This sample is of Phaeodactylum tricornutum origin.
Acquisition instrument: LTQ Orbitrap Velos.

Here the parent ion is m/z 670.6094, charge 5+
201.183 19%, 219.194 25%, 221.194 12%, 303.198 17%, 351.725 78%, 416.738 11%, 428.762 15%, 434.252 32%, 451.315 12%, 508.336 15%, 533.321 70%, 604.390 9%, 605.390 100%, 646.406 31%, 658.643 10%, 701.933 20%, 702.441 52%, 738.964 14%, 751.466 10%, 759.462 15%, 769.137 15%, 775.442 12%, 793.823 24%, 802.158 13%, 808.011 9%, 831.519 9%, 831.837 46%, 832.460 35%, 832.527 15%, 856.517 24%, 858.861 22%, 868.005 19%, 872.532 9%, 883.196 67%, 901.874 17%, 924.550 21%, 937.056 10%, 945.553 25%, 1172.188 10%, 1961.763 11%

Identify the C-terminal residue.
Lysine, K.

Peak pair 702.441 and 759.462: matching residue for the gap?
A gap of 57.021 fits glycine (G), residue mass 57.021.

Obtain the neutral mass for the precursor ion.
Evaluating 5 × (m/z − 1.00728) gives 3348.011 Da.

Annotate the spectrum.
y3 605.390 | y4++ 351.725 | b2 533.321 | b16+++ 883.196 | y4 702.441 | b14+++ 831.837 | b1 434.252 | b3 646.406 | b6 945.553 | y6 856.517 | b13+++ 793.823 | y16+++ 858.861 | b11++ 924.550 | y8++ 701.933 | b10++ 868.005 | y17+++ 901.874 | y3++ 303.198 | y2 508.336 | y13+++ 769.137 | y5 759.462 | y6++ 428.762 | b8++ 738.964 | y14+++ 802.158 | y1 451.315 | b4 775.442 | y9++ 751.466 | y12++ 937.056 | y10++ 808.011 | y11++ 872.532

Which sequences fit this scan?
* (+304.21)-EVIEGIVK(+304.21)EELVK(+304.21)NPGPPGK(+304.21) - 99%

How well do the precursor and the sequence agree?
That is an error of +0.1 ppm, since the calculated m/z is 670.6093.

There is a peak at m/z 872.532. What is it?
The identity of the m/z 872.532 peak is y11++: the last 11 residues (ELVKNPGPPGK), charge 2+.